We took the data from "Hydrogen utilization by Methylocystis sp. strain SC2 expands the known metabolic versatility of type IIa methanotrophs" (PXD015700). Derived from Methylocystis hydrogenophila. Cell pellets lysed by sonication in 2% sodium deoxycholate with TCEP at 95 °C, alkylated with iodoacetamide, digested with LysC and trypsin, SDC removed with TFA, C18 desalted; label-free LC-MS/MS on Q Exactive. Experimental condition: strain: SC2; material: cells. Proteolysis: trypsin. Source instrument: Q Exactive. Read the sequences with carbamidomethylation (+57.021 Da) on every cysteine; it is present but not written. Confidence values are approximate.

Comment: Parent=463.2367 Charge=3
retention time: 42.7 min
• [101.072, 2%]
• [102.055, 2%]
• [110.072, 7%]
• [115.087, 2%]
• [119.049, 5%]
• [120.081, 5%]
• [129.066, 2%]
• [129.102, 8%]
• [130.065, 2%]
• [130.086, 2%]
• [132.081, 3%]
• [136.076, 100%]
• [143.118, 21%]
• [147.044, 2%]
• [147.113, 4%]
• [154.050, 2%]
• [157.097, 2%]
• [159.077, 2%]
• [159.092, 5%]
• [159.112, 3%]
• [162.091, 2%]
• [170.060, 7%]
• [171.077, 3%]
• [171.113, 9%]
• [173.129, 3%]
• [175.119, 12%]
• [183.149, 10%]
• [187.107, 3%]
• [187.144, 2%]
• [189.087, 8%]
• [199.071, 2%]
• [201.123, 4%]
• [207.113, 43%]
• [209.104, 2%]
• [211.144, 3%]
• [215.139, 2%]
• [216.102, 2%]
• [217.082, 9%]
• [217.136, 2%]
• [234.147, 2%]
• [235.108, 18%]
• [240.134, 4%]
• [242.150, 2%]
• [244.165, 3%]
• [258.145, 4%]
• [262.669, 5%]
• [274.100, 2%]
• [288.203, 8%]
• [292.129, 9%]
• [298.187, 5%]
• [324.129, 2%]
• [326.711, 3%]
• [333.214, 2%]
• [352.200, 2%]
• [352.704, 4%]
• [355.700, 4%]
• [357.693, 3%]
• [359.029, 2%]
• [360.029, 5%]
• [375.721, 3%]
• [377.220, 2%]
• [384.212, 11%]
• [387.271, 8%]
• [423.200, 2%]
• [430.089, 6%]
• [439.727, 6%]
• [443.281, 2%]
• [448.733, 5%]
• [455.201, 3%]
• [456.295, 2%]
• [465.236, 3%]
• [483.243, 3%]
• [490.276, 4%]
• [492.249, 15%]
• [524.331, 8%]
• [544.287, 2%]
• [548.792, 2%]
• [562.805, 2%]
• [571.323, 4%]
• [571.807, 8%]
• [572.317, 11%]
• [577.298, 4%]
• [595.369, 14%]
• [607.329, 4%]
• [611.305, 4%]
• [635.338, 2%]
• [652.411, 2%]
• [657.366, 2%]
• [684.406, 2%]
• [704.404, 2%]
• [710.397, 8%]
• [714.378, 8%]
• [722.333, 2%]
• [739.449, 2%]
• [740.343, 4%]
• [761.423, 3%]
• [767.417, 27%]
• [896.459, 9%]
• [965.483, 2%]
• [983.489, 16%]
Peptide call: YAGLSEGDAHVIR
Est. probability: 0.99
Elemental formula: C60H94N18O20 | Calculated monoisotopic mass: 1386.6892 Da | Matched intensity: 69% | Bond coverage: 11 of 12 | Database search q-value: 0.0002 | Measured neutral mass: 1386.688 Da
Peak annotations:
136.08 → imm Y
207.11 → a2
767.42 → y7
143.12 → int(GL-CO)
235.11 → b2
983.49 → y9
492.25 → b5
595.37 → y5
175.12 → y1
384.21 → y7^2
171.11 → int(GL)
292.13 → b3
896.46 → y8
217.08 → int(SE)
189.09 → int(SE-CO)
387.27 → y3
524.33 → y4
710.40 → y6
288.20 → y2
110.07 → imm H
439.73 → y8-H2O^2
298.19 → y5^2
262.67 → y4^2
448.73 → y8^2
577.30 → y11^2
258.15 → int(GLS)
240.13 → int(GLS-H2O)
201.12 → int(LS)
355.70 → y6^2
173.13 → int(LS-CO)
483.24 → y9-H2O^2
423.20 → int(DAHV)
199.07 → int(SE-H2O)
242.15 → int(AGL)
102.06 → imm E
209.10 → int(AH)
324.13 → int(DAH)
101.07 → int(AG-CO)
129.07 → int(AG)
548.79 → y10^2
965.48 → y9-H2O